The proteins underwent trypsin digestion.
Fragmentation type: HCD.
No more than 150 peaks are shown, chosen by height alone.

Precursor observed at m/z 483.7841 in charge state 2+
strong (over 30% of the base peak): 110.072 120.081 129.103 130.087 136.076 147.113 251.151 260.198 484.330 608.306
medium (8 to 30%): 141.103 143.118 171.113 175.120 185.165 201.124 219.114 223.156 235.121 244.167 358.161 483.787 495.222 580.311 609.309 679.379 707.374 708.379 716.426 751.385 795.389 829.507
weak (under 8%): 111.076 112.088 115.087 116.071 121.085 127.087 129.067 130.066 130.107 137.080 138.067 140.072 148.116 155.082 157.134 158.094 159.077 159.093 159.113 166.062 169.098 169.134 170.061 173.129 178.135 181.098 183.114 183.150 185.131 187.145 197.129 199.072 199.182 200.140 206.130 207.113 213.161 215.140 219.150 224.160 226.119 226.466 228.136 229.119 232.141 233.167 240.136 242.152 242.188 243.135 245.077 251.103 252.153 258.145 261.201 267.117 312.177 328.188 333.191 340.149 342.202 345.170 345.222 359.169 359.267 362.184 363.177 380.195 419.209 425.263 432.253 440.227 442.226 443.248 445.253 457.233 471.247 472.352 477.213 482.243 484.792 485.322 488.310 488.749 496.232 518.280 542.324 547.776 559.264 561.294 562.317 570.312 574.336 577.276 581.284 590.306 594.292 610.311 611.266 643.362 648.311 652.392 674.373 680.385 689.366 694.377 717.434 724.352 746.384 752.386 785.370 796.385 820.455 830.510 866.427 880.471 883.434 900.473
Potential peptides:
1) HLEDLVLK	very high, 99%
Molecular formula: C44H75N11O13
Backbone bonds with an ion: 7 of 7
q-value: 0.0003
Assigned peaks: 110.072 = Imm-H; 111.076 = Imm-H M+1; 129.103 = y1-H2O; 130.087 = y1-NH3; 130.107 = y1-H2O M+1; 147.113 = y1; 148.116 = y1 M+1; 185.165 = int(LV-CO); 201.124 = int(DL-CO); 213.161 = int(LV); 215.140 = int(LE-CO); 223.156 = a2; 224.160 = a2 M+1; 229.119 = int(DL); 242.188 = y2-H2O; 243.135 = int(LE); 245.077 = int(ED); 251.151 = b2; 252.153 = b2 M+1; 260.198 = y2; 261.201 = y2 M+1; 328.188 = int(DLV); 340.149 = int(LED-H2O); 358.161 = int(LED); 359.267 = y3; 362.184 = b3-H2O; 380.195 = b3; 457.233 = int(EDLV); 471.247 = int(LEDL); 472.352 = y4; 477.213 = b4-H2O; 483.787 = precursor 2+; 495.222 = b4; 580.311 = a5; 608.306 = b5; 609.309 = b5 M+1; 610.311 = b5 M+2; 679.379 = a6; 680.385 = a6 M+1; 689.366 = b6-H2O; 707.374 = b6; 708.379 = b6 M+1; 716.426 = y6; 717.434 = y6 M+1; 820.455 = b7; 829.507 = y7; 830.510 = y7 M+1